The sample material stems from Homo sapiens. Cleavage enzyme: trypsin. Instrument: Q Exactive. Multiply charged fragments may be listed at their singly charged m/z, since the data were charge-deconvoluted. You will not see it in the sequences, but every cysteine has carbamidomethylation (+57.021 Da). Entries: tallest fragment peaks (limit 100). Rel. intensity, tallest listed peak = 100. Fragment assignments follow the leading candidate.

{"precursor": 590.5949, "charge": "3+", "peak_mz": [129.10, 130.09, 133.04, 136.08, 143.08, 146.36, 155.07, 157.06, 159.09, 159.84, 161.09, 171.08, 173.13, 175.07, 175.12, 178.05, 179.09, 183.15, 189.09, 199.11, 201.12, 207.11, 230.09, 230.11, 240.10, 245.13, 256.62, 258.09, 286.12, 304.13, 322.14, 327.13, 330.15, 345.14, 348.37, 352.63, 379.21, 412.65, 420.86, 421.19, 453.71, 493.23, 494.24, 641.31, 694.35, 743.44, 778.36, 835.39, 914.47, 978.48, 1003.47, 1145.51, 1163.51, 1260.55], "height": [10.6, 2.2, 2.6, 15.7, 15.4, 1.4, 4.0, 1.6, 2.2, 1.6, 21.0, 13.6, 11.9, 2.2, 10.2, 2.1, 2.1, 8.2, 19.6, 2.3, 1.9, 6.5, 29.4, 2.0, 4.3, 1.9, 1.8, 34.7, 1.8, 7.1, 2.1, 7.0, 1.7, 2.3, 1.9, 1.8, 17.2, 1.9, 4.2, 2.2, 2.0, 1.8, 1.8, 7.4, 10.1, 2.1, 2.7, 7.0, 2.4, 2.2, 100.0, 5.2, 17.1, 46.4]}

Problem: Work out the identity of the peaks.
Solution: y1 (175.12), y3 (379.21), y4 (494.24), y5 (641.31), y6 (778.36), y7 (835.39), y8²⁺ (453.71), y9 (1003.47), y10 (1163.51), y11 (1260.55), b2 (189.09), b2-H2O (171.08), b4-H2O (345.14), a2 (161.09), int. SS-H2O (157.06), int. SS (175.07), int. PC-CO (230.09), int. FP (245.13), int. PC (258.09), int. SSF-H2O (304.13), int. SSF (322.14), imm C(cam) (133.04)

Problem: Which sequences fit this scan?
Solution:
- STSSFPCPAGHFN[+0.9840]GFR | 99%

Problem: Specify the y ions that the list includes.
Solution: y1, y3, y4, y5, y6, y7, y8, y9, y10 and y11.

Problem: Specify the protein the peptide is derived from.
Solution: Galectin-3-binding protein (LGALS3BP, Q08380), residues 555 to 570.

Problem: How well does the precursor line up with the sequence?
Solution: The error is +0.1 ppm, given a calculated m/z of 590.5949.